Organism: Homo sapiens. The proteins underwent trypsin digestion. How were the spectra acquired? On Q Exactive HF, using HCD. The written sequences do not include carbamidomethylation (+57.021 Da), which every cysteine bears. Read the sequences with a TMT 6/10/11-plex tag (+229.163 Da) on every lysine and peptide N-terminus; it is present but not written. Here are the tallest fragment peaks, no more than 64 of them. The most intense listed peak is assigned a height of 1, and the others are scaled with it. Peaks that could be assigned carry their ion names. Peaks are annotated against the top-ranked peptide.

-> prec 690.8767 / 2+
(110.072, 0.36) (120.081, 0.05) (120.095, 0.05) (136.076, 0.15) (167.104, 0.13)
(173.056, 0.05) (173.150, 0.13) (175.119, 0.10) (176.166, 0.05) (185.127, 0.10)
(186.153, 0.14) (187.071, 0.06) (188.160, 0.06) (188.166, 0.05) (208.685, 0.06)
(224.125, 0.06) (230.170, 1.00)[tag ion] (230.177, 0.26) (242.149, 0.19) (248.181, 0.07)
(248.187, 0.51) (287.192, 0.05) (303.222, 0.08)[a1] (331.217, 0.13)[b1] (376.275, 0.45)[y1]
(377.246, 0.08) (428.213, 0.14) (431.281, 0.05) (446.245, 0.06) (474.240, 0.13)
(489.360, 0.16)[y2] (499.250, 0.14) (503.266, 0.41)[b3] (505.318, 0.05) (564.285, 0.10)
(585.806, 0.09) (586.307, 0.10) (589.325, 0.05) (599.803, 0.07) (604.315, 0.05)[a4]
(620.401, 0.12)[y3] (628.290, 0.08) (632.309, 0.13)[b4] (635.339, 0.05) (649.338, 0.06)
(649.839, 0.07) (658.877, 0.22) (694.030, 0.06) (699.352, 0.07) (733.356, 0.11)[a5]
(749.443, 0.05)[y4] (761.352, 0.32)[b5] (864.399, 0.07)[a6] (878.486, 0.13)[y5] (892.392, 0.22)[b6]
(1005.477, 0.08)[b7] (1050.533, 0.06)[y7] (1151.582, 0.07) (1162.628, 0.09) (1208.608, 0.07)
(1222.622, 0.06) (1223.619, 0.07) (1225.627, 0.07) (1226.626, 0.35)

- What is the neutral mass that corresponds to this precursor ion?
  1379.739 Da, i.e. (m/z − 1.00728) × 2.

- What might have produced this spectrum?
  TGDEEMLK
Chance of being right: 99%

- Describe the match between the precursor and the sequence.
  The expected m/z is 690.8759, making the error +1.2 ppm.

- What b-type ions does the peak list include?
  b1, b3, b4, b5, b6 and b7.

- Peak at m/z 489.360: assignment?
  m/z 489.360 is assigned as y2, that is, the last 2 residues (LK), charge 1+.